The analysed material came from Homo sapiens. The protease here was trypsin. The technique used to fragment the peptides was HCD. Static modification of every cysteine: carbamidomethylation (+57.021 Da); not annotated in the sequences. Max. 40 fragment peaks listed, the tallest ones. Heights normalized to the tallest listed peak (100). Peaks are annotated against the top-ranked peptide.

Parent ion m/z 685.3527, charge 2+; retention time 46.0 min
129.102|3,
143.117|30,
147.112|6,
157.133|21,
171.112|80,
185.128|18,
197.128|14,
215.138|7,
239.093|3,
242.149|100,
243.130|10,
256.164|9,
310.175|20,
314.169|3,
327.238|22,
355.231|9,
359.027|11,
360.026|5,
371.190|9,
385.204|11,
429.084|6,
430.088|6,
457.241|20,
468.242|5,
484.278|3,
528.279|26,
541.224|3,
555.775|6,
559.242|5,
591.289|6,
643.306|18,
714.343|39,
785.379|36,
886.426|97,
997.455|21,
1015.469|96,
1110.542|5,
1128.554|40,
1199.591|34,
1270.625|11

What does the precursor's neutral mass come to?
1368.691 Da, calculated as (m/z − 1.00728) × 2.

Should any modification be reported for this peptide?
Yes, it is modified: deamidation on Q5.

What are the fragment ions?
y1 = 147.11, y2 = 310.18, y3 = 457.24, y4 = 528.28, y5 = 643.31, y6 = 714.34, y7 = 785.38, y8 = 886.43, y9 = 1015.47, y10 = 1128.55, y11 = 1199.59, y12 = 1270.63, b2 = 171.11, b3 = 242.15, b4 = 355.23, b5 = 484.28, y1-H2O = 129.10, y9-H2O = 997.46, y10-H2O = 1110.54, y10-H2O++ = 555.78, y11-H2O++ = 591.29, a2 = 143.12, a4 = 327.24, internal-AL-CO = 157.13, internal-AL = 185.13, internal-LQ[+0.9840]-CO = 215.14, internal-LQ[+0.9840] = 243.13, internal-AAL = 256.16, internal-ALQ[+0.9840] = 314.17, internal-AALQ[+0.9840] = 385.20

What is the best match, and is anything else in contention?
VAALQ[+0.9840]TAADAFYK
Confidence in the match: near certain
Next best: n/a

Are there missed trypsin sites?
Missed cleavages: none.

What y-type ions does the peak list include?
y1, y2, y3, y4, y5, y6, y7, y8, y9, y10, y11 and y12.

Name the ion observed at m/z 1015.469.
Peak m/z 1015.469 -> y9: the last 9 residues (QTAADAFYK), charge 1+.